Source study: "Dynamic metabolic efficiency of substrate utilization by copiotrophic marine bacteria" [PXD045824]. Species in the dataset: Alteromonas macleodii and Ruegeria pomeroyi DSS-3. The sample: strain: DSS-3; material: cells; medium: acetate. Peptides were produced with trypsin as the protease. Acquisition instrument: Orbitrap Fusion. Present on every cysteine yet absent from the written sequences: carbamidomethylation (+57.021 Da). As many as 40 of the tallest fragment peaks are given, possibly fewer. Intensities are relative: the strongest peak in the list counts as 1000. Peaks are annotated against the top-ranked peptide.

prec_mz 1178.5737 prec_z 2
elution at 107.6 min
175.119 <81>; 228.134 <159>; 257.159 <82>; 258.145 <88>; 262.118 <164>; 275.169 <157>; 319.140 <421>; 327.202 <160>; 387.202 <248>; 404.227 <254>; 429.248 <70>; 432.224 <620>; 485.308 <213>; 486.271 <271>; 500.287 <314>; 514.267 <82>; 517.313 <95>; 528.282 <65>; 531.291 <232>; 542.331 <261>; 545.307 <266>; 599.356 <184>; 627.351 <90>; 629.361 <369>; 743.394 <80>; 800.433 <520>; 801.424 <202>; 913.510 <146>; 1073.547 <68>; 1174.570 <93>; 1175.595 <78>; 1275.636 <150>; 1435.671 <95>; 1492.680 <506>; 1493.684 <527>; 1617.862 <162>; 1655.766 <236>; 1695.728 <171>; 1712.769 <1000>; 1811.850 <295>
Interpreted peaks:
275.169: y2
485.308: y4
542.331: y5
629.361: y6
743.394: y7
800.433: y8
913.510: y9
1073.547: y10
1174.570: y11
1275.636: y12
1435.671: y13
1492.680: y14
1655.766: y15
1712.769: y16
1811.850: y17
432.224: b4
545.307: b5
257.159: y2-18
258.145: y2-17
1695.728: y16-17
528.282: b5-17
627.351: b6-17
404.227: a4
517.313: a5
228.134: internal NL
262.118: internal FN
319.140: internal GFN
327.202: internal NLV
1493.684: y14 isotope
Putative peptide: IGFNLVGYGCTTCIGNSGPIQK 0.99
Mods: only the fixed ones | Molecular formula: C102H162N28O32S2 | Mass error: -1.0 ppm | Bonds covered: 16 of 21 | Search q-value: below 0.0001 | Species: Ruegeria pomeroyi | Order taken from the database: I1-N4, P19-I20, Q21-K22